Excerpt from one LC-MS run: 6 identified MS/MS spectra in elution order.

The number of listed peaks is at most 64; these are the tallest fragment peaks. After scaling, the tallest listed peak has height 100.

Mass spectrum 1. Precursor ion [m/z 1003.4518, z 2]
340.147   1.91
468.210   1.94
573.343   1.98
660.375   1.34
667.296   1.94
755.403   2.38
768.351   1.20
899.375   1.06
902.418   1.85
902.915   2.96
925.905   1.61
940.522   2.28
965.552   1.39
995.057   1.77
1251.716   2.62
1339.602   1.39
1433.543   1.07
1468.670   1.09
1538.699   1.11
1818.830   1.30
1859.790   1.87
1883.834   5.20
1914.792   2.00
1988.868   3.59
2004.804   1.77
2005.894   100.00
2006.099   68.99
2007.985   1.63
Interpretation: AMHQAQTMEGC(pam)SSPMVVK
Reliability: very likely, 90%
Next best: none close
Bond coverage: 9 of 17
Order not shown by the fragments: A1-M2, A5-Q6, E9-S12, P14-V17
Assigned peaks: 340.15 b3, 468.21 b4, 573.34 y5, 660.38 y6, 667.30 b6, 768.35 b7, 899.38 b8, 902.42 y16++, 902.92 y16++ 13C, 1339.60 y12, 1433.54 b13, 1538.70 y14, 1859.79 b17, 2005.89 precursor

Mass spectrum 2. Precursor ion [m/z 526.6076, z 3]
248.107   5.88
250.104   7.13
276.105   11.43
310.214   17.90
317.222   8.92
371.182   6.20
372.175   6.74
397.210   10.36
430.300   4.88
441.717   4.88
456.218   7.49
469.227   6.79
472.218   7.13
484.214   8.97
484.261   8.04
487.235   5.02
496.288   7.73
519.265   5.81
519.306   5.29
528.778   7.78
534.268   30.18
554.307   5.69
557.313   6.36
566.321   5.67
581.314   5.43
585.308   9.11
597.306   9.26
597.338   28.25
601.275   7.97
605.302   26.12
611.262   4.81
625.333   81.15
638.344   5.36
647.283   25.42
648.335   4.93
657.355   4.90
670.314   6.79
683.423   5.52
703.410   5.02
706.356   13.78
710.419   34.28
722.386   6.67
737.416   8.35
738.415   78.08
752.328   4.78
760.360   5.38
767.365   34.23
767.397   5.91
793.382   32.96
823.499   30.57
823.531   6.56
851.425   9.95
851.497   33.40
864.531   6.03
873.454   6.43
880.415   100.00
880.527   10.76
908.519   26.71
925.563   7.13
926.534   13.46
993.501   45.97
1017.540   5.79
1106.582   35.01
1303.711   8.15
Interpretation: TC(pam)PVIISSTAHYSK
Reliability: near certain, 99%
Next best: none close
Bond coverage: 9 of 13
Order not shown by the fragments: T1-C2, P3-V4, Y12-K14
Assigned peaks: 248.11 a2, 276.11 b2, 310.21 int(PVI), 397.21 y3, 472.22 b4, 484.26 int(C(pam)PVI), 534.27 y4, 557.31 a5, 585.31 b5, 605.30 y5, 706.36 y6, 793.38 y7, 880.42 y8, 993.50 y9, 1106.58 y10

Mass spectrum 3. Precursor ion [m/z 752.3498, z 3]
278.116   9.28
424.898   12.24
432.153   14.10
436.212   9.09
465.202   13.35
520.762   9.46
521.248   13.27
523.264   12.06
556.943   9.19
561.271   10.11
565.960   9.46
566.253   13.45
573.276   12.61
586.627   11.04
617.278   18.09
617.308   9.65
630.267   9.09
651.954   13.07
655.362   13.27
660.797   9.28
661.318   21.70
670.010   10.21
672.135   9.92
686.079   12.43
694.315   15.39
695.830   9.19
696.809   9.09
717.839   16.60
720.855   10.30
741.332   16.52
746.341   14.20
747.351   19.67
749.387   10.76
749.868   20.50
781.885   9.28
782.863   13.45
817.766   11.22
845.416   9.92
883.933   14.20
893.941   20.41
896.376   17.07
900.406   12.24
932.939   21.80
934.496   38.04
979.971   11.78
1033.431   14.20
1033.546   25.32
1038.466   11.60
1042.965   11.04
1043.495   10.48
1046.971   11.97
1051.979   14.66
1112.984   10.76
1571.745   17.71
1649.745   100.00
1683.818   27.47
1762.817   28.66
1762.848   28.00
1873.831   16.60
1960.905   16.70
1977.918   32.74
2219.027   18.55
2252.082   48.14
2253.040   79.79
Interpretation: YNNTISELSSLHEEDSNFR
Reliability: very likely, 90%
Next best: none close
Bond coverage: 8 of 18
Order not shown by the fragments: Y1-N2, N3-T4, S6-L8, S10-L11, E13-D15, S16-R19
Assigned peaks: 278.12 b2, 523.26 y4, 617.28 y10++, 660.80 y11++, 746.34 precursor-H2O+++, 896.38 y7, 1033.43 y8, 1649.75 y14, 1762.82 y15, 1960.91 y17-NH3, 1977.92 y17

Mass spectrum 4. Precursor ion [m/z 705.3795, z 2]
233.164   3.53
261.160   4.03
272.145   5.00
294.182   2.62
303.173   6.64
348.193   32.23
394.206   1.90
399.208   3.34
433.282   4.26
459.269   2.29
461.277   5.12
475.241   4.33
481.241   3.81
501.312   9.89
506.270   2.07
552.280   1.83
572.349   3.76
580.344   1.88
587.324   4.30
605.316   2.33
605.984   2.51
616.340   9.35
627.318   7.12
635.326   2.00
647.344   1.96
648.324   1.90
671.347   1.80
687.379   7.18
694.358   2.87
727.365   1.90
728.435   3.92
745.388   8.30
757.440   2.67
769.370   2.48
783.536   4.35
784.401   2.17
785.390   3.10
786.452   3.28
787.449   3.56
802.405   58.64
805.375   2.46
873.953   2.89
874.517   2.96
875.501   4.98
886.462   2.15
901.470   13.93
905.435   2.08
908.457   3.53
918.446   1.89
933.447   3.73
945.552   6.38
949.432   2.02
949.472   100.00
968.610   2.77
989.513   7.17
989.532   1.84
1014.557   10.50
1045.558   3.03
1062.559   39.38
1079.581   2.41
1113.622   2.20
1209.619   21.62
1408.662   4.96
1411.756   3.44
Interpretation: SLFIFGEDNIVR
Reliability: near certain, 99%
Next best: none close
Bond coverage: 7 of 11
Order not shown by the fragments: S1-L2, N9-R12
Assigned peaks: 233.16 int(LF-CO), 261.16 int(LF), 348.19 b3, 433.28 a4, 461.28 b4, 475.24 y8++, 501.31 y4, 605.32 y10++, 616.34 y5, 727.37 y6-H2O, 745.39 y6, 784.40 y7-H2O, 802.41 y7, 949.47 y8, 1062.56 y9, 1209.62 y10

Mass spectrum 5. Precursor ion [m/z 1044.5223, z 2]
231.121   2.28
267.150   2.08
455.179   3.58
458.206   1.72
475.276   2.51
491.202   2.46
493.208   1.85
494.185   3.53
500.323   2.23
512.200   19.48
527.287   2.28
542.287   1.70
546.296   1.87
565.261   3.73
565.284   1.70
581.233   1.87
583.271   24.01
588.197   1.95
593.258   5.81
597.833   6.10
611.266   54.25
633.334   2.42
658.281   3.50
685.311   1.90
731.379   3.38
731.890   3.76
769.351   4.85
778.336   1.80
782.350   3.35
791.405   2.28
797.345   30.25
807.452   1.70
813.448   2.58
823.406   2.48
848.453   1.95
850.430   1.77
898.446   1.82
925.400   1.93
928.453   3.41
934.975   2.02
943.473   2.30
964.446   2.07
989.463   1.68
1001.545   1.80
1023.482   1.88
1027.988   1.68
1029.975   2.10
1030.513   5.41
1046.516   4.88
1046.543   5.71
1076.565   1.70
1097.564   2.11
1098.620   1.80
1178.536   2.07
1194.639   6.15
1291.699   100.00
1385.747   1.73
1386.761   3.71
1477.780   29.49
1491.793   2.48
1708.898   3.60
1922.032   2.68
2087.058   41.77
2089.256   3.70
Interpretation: (pyro)-QVDEGVWPPPNNLLSQSPK
Reliability: very likely, 90%
Next best: none close
Bond coverage: 5 of 18
Order not shown by the fragments: Q1-E4, P9-K19
Assigned peaks: 455.18 b4, 494.19 b5-H2O, 512.20 b5, 583.27 a6, 593.26 b6-H2O, 597.83 y11++, 611.27 b6, 633.33 int(PPPNNL), 769.35 a7, 797.35 b7, 1194.64 y11, 1291.70 y12, 1477.78 y13

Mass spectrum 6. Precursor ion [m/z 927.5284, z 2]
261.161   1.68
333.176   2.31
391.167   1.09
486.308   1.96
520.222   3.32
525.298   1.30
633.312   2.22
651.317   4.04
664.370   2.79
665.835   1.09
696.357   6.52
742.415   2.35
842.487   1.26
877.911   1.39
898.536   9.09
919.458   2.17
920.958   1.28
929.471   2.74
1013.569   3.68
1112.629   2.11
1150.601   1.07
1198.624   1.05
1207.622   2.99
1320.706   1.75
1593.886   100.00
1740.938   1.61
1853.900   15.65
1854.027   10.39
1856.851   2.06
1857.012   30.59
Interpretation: LFPPSSLVDPTLTPLTR
Reliability: very likely, 90%
Next best: none close
Bond coverage: 6 of 16
Order not shown by the fragments: P3-L7, P10-T13, P14-R17
Assigned peaks: 261.16 b2, 486.31 y4, 742.42 b7, 898.54 y8, 1013.57 y9, 1112.63 y10, 1593.89 y15, 1740.94 y16

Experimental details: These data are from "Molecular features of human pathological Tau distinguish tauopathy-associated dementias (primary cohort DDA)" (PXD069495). Species of origin: Homo sapiens. Pathological Tau was isolated from post-mortem brains of people with different tauopathies (Alzheimer disease, familial AD, chronic traumatic encephalopathy, corticobasal degeneration, Pick's disease, progressive supranuclear palsy, dementia with Lewy bodies) and healthy controls to map disease-specific post-translational modifications. This subset holds data-dependent acquisition runs of sarkosyl-insoluble Tau fractions from Alzheimer disease and chronic traumatic encephalopathy cases. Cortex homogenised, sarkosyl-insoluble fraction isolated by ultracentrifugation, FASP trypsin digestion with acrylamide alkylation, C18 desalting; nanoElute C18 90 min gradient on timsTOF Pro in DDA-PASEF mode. Recorded for this sample: material: cerebral cortex; clinical group: chronic traumatic encephalopathy; extract: sarkosyl-insoluble fraction. Proteins were subjected to digestion with trypsin. The experiment used timsTOF Pro as its mass spectrometer.